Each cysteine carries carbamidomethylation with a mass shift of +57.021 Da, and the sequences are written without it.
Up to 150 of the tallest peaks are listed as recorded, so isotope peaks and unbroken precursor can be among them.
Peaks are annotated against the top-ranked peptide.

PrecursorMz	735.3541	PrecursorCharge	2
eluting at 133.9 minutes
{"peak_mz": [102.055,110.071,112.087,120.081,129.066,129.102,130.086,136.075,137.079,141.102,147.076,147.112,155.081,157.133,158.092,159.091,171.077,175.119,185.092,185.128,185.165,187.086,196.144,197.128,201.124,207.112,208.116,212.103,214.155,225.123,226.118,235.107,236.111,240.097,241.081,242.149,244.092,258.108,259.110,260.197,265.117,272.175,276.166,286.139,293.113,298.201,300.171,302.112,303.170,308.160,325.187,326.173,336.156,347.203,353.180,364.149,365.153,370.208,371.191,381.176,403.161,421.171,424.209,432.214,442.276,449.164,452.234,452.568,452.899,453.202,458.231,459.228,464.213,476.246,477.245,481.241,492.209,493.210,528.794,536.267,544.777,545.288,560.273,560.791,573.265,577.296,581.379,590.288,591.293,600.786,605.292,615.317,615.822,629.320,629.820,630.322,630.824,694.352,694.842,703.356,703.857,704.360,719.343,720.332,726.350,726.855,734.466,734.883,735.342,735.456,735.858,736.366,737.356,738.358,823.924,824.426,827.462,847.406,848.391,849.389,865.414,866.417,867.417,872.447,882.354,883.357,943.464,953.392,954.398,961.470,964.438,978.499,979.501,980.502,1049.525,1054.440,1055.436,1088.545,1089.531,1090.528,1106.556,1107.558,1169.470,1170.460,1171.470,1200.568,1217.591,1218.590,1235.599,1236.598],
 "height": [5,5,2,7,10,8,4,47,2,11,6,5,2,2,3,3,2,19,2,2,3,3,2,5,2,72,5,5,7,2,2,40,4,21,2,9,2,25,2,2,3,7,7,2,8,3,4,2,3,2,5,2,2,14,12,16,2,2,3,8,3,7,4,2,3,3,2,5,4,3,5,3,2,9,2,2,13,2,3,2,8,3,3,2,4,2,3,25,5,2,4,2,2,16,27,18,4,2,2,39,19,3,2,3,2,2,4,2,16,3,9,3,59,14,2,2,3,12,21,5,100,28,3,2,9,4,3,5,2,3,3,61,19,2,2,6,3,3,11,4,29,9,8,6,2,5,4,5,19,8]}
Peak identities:
m/z 102.055: E immonium
m/z 112.087: R-NH3 immonium
m/z 120.081: F immonium
m/z 136.075: Y immonium
m/z 137.079: Y immonium isotope
m/z 158.092: y1-NH3
m/z 175.119: y1
m/z 207.112: a2
m/z 208.116: a2 isotope
m/z 214.155: QI-CO internal
m/z 235.107: b2
m/z 236.111: b2 isotope
m/z 240.097: EQ-H2O internal
m/z 242.149: QI internal
m/z 244.092: NE internal
m/z 258.108: EQ internal
m/z 259.110: EQ internal isotope
m/z 265.117: YE-CO internal
m/z 276.166: y2
m/z 293.113: YE internal
m/z 336.156: a3
m/z 347.203: y3
m/z 353.180: EQI-H2O internal
m/z 364.149: b3
m/z 365.153: b3 isotope
m/z 370.208: QIQ internal
m/z 371.191: EQI internal
m/z 403.161: YEQ-H2O internal
m/z 421.171: YEQ internal
m/z 424.209: y7-H2O 2+
m/z 458.231: y4-H2O
m/z 464.213: a4
m/z 476.246: y4
m/z 477.245: y4 isotope
m/z 481.241: y8-NH3 2+
m/z 492.209: b4
m/z 493.210: b4 isotope
m/z 544.777: y9-H2O 2+
m/z 573.265: y5-NH3
m/z 577.296: a5
m/z 590.288: y5
m/z 591.293: y5 isotope
m/z 605.292: b5
m/z 719.343: y6-H2O
m/z 720.332: y6-NH3
m/z 726.350: p-H2O 2+
m/z 726.855: p-H2O 2+ isotope
m/z 737.356: y6
m/z 738.358: y6 isotope
m/z 847.406: y7-H2O
m/z 848.391: y7-NH3
m/z 849.389: y7-NH3 isotope
m/z 865.414: y7
m/z 866.417: y7 isotope
m/z 867.417: y7 2nd isotope
m/z 961.470: y8-NH3
m/z 978.499: y8
m/z 979.501: y8 isotope
m/z 980.502: y8 2nd isotope
m/z 1088.545: y9-H2O
m/z 1089.531: y9-NH3
m/z 1090.528: y9-NH3 isotope
m/z 1106.556: y9
m/z 1107.558: y9 isotope
m/z 1217.591: y10-H2O
m/z 1218.590: y10-H2O isotope
m/z 1235.599: y10
m/z 1236.598: y10 isotope
Top hit: AYEQIQFNEATR, 99%
Mods: none | Chemical formula: C64H96N18O22 | Calculated monoisotopic mass: 1468.6947 Da | Error: -0.7 ppm | Taxon: Danio rerio | Observed mass: 1468.694 Da

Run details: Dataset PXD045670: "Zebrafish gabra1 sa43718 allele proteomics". The sample under study is from Danio rerio. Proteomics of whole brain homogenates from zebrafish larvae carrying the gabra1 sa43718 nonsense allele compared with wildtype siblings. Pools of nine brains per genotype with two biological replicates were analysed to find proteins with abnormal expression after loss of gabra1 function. Experimental condition: material: whole brain homogenate. The proteins underwent trypsin digestion. The peptides were measured on Q Exactive.